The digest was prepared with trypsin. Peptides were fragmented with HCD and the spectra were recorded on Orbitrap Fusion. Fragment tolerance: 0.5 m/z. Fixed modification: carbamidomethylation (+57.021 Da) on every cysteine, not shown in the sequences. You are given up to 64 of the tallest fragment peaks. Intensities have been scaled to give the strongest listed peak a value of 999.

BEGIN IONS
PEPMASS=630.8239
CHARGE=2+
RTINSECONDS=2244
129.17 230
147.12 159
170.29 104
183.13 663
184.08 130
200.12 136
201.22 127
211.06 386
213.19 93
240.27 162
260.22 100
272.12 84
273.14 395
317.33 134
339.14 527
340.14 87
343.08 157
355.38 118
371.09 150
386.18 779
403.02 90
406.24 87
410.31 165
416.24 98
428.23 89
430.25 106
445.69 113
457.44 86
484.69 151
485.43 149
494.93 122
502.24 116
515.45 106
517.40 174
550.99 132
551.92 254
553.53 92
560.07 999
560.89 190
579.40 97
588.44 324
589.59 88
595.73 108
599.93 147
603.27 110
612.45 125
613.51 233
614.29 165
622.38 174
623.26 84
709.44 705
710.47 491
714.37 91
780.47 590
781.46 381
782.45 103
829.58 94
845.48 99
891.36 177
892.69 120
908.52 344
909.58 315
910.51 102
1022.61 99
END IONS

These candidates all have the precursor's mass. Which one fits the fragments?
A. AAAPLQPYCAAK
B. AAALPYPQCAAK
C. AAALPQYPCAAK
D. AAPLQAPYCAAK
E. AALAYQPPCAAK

D, peptide AAPLQAPYCAAK. The b and y ions that match come to 7 for A, 3 for B, 6 for C, 10 for D and 4 for E.

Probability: 99%
Explained peaks: 129.17 [y1-H2O]; 147.12 [y1]; 240.27 [b3]; 355.38 [y6(2+)]; 560.07 [y10(2+)]; 612.45 [y5]; 709.44 [y6]; 780.47 [y7]; 781.46 [y7 iso1]; 908.52 [y8]